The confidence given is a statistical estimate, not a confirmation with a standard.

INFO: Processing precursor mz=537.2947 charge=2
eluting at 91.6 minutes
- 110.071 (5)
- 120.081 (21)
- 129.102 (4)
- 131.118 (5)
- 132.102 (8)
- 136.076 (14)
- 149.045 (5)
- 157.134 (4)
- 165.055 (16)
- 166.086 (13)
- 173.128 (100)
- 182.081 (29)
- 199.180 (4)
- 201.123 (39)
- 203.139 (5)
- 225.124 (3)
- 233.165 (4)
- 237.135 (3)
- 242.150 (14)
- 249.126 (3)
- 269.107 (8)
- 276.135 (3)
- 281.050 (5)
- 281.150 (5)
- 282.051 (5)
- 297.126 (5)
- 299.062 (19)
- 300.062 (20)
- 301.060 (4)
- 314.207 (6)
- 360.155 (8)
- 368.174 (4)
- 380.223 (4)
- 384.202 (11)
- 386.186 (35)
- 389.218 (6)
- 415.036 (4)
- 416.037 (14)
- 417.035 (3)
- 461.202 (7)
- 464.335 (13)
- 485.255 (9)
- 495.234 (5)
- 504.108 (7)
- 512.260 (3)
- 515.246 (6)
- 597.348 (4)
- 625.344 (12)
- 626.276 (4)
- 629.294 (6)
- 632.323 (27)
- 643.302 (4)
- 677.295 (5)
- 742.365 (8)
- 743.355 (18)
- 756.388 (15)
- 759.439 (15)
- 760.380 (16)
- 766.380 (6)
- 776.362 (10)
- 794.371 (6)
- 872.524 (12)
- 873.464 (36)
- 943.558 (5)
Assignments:
| m/z | ion |
|---|---|
| 249.126 | y2 |
| 386.186 | y3 |
| 485.255 | y4 |
| 632.323 | y5 |
| 760.380 | y6 |
| 873.464 | y7 |
| 201.123 | b2 |
| 314.207 | b3 |
| 368.174 | y3-H2O |
| 743.355 | y6-NH3 |
| 173.128 | a2 |
| 237.135 | VH internal |
| 242.150 | LQ internal |
| 269.107 | HM internal |
| 276.135 | QF internal |
| 384.202 | FVH internal |
| 389.218 | LQF internal |
| 512.260 | QFVH internal |
| 515.246 | FVHM internal |
| 110.071 | H immonium |
| 120.081 | F immonium |
Suggested sequence: SILQFVHMV
Chance of being right: 99%
Chemical formula: C50H80N12O12S
Calculated mass: 1072.5739 Da
Mass error: +0.8 ppm
Matched intensity: 52%
Backbone bonds with an ion: 6 of 8
Source protein: Receptor-type tyrosine-protein phosphatase O (PTPRO, Q16827)
Position in protein: 1113-1121
Protein's organism: Homo sapiens
Observed mass: 1072.575 Da
Residues the ladder does not order: S1-I2, M8-V9

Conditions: The sample derives from Homo sapiens. The samples were not digested with a protease. The fragmentation method was HCD, and the measurements were made on Orbitrap Fusion Lumos.